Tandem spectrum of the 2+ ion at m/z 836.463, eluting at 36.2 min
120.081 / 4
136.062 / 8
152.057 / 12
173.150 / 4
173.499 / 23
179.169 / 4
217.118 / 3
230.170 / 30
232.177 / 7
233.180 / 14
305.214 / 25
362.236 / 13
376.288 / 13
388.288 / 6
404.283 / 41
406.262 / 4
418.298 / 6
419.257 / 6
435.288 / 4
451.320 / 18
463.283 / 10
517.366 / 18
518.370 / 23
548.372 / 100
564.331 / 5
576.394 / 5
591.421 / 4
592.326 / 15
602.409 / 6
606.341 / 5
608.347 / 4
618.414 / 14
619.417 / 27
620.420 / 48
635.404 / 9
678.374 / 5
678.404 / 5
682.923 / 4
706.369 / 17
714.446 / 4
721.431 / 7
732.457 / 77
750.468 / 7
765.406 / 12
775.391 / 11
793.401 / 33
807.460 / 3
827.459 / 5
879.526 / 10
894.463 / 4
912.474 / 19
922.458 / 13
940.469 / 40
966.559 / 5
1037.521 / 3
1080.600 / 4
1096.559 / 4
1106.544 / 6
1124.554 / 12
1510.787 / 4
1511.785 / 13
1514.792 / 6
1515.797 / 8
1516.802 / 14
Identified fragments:
451.32 y1
548.37 y2
635.40 y3
732.46 y4
879.53 y5
966.56 y6
1080.60 y7
362.24 b1
463.28 b2
592.33 b3
706.37 b4
793.40 b5
940.47 b6
1037.52 b7
1124.55 b8
714.45 y4-H2O
775.39 b5-H2O
922.46 b6-H2O
1106.54 b8-H2O
435.29 a2
564.33 a3
678.37 a4
765.41 a5
912.47 a6
1096.56 a8
827.46 precursor-H2O++
120.08 immonium F
305.21 whole tag
Call: (tmtpro)-GTENSFPSPK(tmtpro)
Confidence: 99%
Modified residues: a TMTpro tag on the N-terminus and a TMTpro tag on K10; Molecular formula: C62[13C]14H120N14[15N]4O23; Monoisotopic mass: 1670.9125 Da; Bonds covered: 9 of 9; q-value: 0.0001; Protein's organism: Rattus norvegicus; Neutral mass: 1670.911 Da

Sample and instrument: Sample species: Rattus norvegicus. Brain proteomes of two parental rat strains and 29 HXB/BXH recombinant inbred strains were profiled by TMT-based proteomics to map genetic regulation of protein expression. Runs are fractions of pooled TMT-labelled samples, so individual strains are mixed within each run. Digestion protease: trypsin. The spectra come from Orbitrap Fusion, and fragmentation was by HCD.